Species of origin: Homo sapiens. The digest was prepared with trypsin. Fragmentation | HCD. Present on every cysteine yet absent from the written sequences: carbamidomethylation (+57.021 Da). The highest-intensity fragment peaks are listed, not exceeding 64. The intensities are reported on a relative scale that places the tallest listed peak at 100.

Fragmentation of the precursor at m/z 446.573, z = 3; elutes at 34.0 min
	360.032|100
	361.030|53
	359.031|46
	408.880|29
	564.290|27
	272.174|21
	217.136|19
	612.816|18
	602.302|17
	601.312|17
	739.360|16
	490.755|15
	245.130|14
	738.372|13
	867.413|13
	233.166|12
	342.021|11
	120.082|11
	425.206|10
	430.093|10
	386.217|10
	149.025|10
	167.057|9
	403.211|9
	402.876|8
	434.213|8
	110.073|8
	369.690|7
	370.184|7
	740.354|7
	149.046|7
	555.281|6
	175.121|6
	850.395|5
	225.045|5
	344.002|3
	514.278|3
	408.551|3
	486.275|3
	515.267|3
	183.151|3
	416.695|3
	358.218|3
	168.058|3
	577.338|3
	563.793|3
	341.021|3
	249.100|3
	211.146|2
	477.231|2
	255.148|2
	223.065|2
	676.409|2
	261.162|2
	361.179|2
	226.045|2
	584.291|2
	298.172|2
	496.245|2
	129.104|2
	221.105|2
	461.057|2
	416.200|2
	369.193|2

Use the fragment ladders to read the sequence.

The precursor ion at m/z 446.573 carries charge 3+, so its neutral mass is 1336.697 Da.

y series, read from the C-terminus, starting from water plus a proton (19.018):
y1 175.121: +156.103 = R
y2 272.174: +97.053 = P
y3 386.217: +114.043 = N
y4 514.278: +128.061 = Q
y5 601.312: +87.034 = S
y6 738.372: +137.060 = H
y7 867.413: +129.041 = maybe E
Delta mass, final y ion to intact peptide (MH+): 470.29 = a gap that this step does not resolve

The b ions, taken from the N-terminus, build up from a proton (1.007):
b2 211.146: +210.139 = tentatively L/I + P, order unknown
b3 358.218: +147.072 = F

Given the precursor mass, the b ion at 358.218 and the y ion at 867.413 break bonds that are 113.08 apart: L/I

That gives {210.139}FL{129.041}HSQNPR; these steps do not settle the rest. L = Leu or Ile.

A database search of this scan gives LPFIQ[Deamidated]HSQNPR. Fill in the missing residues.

LP accounts for the 210.139 gap (calc. 210.137).
Q[Deamidated] accounts for the 129.041 gap (calc. 129.043).
Calculated mass 1336.689 Da; observed 1336.697 Da.

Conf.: 90%
Lower-ranked matches: LPFIQHSQ[Deamidated]NPR, 10%
Fragment annotation, taking the likeliest candidate:
y1 175.121
y2 272.174
y3 386.217
y4 514.278
y5 601.312
y6 738.372
y6++ 369.690
y7 867.413
y7++ 434.213
y8++ 490.755
y9++ 564.290
y10++ 612.816
y10+++ 408.880
b2 211.146
b3 358.218
y2-NH3 255.148
y3-NH3 369.193
y5-NH3 584.291
y6-NH3++ 361.179
y7-NH3 850.395
y7-H2O++ 425.206
y9-H2O++ 555.281
a2 183.151
Imm-H 110.073
Imm-F 120.082